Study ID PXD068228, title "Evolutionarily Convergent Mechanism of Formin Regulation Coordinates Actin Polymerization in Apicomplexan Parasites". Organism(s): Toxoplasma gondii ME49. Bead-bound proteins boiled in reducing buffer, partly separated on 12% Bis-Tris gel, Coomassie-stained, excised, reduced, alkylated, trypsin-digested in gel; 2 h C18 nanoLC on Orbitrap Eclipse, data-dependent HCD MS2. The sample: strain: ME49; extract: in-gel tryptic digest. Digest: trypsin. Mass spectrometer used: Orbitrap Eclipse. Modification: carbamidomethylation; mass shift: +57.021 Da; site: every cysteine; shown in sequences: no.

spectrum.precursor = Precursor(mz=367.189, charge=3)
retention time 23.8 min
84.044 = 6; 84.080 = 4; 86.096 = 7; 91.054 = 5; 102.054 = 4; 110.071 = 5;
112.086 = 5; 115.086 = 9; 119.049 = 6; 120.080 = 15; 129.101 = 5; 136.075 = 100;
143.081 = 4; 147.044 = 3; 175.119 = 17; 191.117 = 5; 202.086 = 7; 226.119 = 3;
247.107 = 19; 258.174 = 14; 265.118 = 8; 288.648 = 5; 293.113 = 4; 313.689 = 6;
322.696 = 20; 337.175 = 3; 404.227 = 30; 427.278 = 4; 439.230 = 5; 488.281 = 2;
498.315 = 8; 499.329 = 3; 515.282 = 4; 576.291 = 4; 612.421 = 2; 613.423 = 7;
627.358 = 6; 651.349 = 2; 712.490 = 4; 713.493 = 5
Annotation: 84.044 [immonium E-H2O], 86.096 [immonium L/I], 102.054 [a1], 112.086 [immonium R-NH3], 136.075 [immonium Y], 175.119 [y1], 258.174 [y4++], 265.118 [a2], 293.113 [b2], 313.689 [y5-H2O++], 322.696 [y5++], 404.227 [y6++], 427.278 [y3-NH3], 498.315 [y4-NH3], 627.358 [y5-NH3]
Proposed peptide: EYYEALRR 99%
Mods: none | Molecular formula: C49H74N14O15 | Matched intensity: 64% | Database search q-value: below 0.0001 | From protein: Uncharacterized protein (TGME49_286650, S8F8D1) | Taxon: Toxoplasma gondii | Measured neutral mass: 1098.545 Da | Stretches of unproven order: E1-Y2, A5-R7